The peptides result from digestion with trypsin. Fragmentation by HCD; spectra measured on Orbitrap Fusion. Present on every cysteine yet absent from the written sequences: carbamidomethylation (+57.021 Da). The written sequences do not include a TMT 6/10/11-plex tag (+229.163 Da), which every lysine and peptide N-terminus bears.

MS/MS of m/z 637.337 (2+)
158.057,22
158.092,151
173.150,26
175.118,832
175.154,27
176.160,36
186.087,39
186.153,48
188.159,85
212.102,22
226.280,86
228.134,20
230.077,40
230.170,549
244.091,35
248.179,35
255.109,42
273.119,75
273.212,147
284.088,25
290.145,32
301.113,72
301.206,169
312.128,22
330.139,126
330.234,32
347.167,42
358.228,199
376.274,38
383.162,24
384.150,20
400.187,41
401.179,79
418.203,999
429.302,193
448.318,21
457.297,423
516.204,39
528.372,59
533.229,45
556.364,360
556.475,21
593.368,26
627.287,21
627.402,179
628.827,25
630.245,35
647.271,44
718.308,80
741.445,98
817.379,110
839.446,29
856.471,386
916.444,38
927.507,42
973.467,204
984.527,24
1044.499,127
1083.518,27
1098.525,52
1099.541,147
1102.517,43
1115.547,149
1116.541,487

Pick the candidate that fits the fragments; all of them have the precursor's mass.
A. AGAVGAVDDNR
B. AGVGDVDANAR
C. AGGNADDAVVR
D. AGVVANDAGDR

Best fit: D

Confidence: very strong, 99%
Labelled peaks: [(175.118, "y1"), (290.145, "y2"), (347.167, "y3"), (418.203, "y4"), (533.229, "y5"), (647.271, "y6"), (718.308, "y7"), (817.379, "y8"), (916.444, "y9"), (973.467, "y10"), (301.206, "b1"), (358.228, "b2"), (457.297, "b3"), (556.364, "b4"), (627.402, "b5"), (741.445, "b6"), (856.471, "b7"), (927.507, "b8"), (984.527, "b9"), (158.092, "y1-NH3"), (273.119, "y2-NH3"), (330.139, "y3-NH3"), (401.179, "y4-NH3"), (516.204, "y5-NH3"), (630.245, "y6-NH3"), (839.446, "b7-NH3"), (273.212, "a1"), (330.234, "a2"), (429.302, "a3"), (528.372, "a4"), (628.827, "p-NH3++"), (186.087, "int(AN)"), (230.077, "int(ND)"), (244.091, "int(DAG)"), (301.113, "int(AND)"), (230.170, "cleaved tag")]